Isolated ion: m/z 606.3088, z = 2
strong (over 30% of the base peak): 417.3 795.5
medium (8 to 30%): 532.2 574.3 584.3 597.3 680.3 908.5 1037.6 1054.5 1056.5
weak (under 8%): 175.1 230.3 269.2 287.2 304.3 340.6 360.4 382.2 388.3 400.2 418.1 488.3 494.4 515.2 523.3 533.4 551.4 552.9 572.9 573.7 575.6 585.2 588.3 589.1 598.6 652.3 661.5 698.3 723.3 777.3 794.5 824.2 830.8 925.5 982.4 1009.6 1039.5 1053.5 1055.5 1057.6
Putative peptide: [+229.1629]-GTYEDLER - 99%
Precursor mass error: -0.2 ppm; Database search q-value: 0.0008; Protein match: Cobalamin synthesis protein P47K (PAPYR_6463, A0ABQ8UME8); Protein positions: 734-741; Organism: Paratrimastix pyriformis
Peak annotations: y1 175.1 | b2 388.3 | y3-NH3 400.2 | y3 417.3 | y3+i 418.1 | a3 523.3 | y4 532.2 | b3 551.4 | p-H2O(2+) 597.3 | a4 652.3 | b4 680.3 | b5-H2O 777.3 | b5 795.5 | y6 824.2 | b6 908.5 | y7 925.5 | a7 1009.6 | b7 1037.6

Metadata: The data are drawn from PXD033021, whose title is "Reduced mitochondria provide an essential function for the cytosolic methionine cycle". This sample is of Paratrimastix pyriformis origin. Sample conditions: material: cells; tmt channels: differential centrifugation subcellular fractions (LOPIT). Proteins were digested with trypsin. MS/MS on Orbitrap Fusion, fragmentation by CID. The fragment scans are low resolution (about ±0.5 m/z).